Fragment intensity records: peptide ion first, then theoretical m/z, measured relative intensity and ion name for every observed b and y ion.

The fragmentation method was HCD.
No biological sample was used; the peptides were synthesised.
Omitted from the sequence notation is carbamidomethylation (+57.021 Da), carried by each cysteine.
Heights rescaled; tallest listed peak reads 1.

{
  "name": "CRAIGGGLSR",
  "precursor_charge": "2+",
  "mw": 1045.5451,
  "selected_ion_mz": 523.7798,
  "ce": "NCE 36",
  "mass_to_charge": [175.119, 317.139, 546.299, 659.383, 672.325, 730.421, 785.409, 872.441],
  "ab": [0.81, 0.13, 0.94, 0.59, 0.44, 1.00, 0.35, 0.31],
  "annotation": ["y1", "b2", "y6", "y7", "b7", "y8", "b8", "b9"]
}

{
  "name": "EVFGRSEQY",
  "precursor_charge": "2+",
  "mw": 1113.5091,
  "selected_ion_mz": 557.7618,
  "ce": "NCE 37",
  "mass_to_charge": [182.081, 229.118, 310.140, 526.214, 589.309, 676.341, 682.315, 739.337, 805.384, 886.405, 933.442, 985.474],
  "ab": [0.27, 0.13, 0.03, 0.01, 0.02, 0.03, 0.03, 0.36, 0.13, 1.00, 0.05, 0.03],
  "annotation": ["y1", "b2", "y2", "y4", "b5", "b6", "y5", "y6", "b7", "y7", "b8", "y8"]
}

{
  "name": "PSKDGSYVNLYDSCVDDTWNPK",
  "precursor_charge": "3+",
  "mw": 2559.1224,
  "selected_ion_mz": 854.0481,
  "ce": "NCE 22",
  "mass_to_charge": [147.113, 244.166, 313.187, 358.208, 428.214, 474.725, 485.235, 531.267, 544.288, 567.748, 572.267, 611.264, 612.798, 645.336, 670.312, 713.828, 735.331, 750.309, 760.362, 793.843, 806.851, 834.399, 843.377, 863.872, 875.389, 900.891, 913.407, 948.442, 958.404, 974.458, 1008.928, 1061.526, 1101.968, 1134.488, 1158.989, 1188.526, 1221.521, 1224.589, 1336.547, 1339.616, 1426.649, 1499.611, 1612.695],
  "ab": [0.02, 0.55, 0.06, 0.25, 0.06, 0.26, 0.03, 0.56, 0.12, 0.12, 0.09, 0.11, 0.25, 0.18, 0.86, 0.22, 0.13, 0.21, 0.19, 0.26, 0.12, 0.33, 0.30, 0.16, 1.00, 0.20, 0.06, 0.18, 0.15, 0.53, 0.09, 0.18, 0.07, 0.28, 0.32, 0.04, 0.47, 0.10, 0.63, 0.10, 0.04, 0.29, 0.03],
  "annotation": ["y1", "y2", "b3", "y3", "b4", "b9^2", "b5", "b10^2", "y4", "y9^2", "b6", "y10^2", "b11^2", "y5", "b12^2", "b13^2", "b7", "y12^2", "y6", "b14^2", "y13^2", "b8", "b15^2", "y14^2", "y7", "b16^2", "y15^2", "b9", "b17^2", "y8", "b18^2", "b10", "b19^2", "y9", "b20^2", "y20^2", "y10", "b11", "y11", "b12", "b13", "y12", "y13"]
}

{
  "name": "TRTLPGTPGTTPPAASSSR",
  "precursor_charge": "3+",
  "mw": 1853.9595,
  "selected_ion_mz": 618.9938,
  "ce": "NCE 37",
  "mass_to_charge": [175.119, 258.156, 262.151, 285.174, 338.175, 349.183, 359.204, 364.208, 386.701, 436.215, 437.225, 441.246, 472.288, 491.769, 507.252, 564.786, 569.341, 578.289, 615.310, 626.362, 675.342, 727.410, 772.395, 873.442, 881.484, 974.490, 982.532, 1031.512, 1083.579, 1128.564],
  "ab": [0.04, 0.03, 0.02, 0.01, 0.31, 0.02, 0.03, 0.04, 0.66, 0.06, 0.02, 0.01, 0.17, 0.01, 0.12, 0.02, 0.01, 0.18, 0.02, 0.10, 0.72, 0.49, 1.00, 0.09, 0.09, 0.03, 0.04, 0.05, 0.08, 0.03],
  "annotation": ["y1", "b2", "y2", "b5^2", "y7^2", "y3", "b3", "b7^2", "y8^2", "y4", "y9^2", "b9^2", "b4", "b10^2", "y5", "y12^2", "b5", "y6", "y13^2", "b6", "y7", "b7", "y8", "y9", "b9", "y10", "b10", "y11", "b11", "y12"]
}

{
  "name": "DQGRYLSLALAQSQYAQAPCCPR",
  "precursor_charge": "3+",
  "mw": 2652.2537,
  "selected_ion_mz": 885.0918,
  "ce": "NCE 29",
  "mass_to_charge": [272.172, 345.147, 380.665, 432.202, 467.243, 502.762, 559.304, 592.233, 594.822, 620.279, 658.852, 689.286, 702.367, 733.363, 760.323, 766.397, 820.395, 847.928, 883.447, 888.381, 933.479, 959.419, 982.995, 1004.516, 1117.600, 1122.482, 1188.637, 1250.541, 1316.696, 1337.573, 1403.728, 1465.631, 1531.786],
  "ab": [0.13, 0.08, 0.04, 0.05, 0.05, 0.16, 0.08, 0.02, 0.08, 0.02, 0.03, 1.00, 0.06, 0.09, 0.43, 0.02, 0.04, 0.12, 0.03, 0.31, 0.16, 0.37, 0.04, 0.31, 0.24, 0.26, 0.22, 0.09, 0.15, 0.11, 0.05, 0.04, 0.05],
  "annotation": ["y2", "y5^2", "y6^2", "y3", "b8^2", "b9^2", "b10^2", "y4", "b11^2", "b5", "b12^2", "y5", "b13^2", "b6", "y6", "b14^2", "b7", "b15^2", "b16^2", "y7", "b8", "y8", "b18^2", "b9", "b10", "y9", "b11", "y10", "b12", "y11", "b13", "y12", "b14"]
}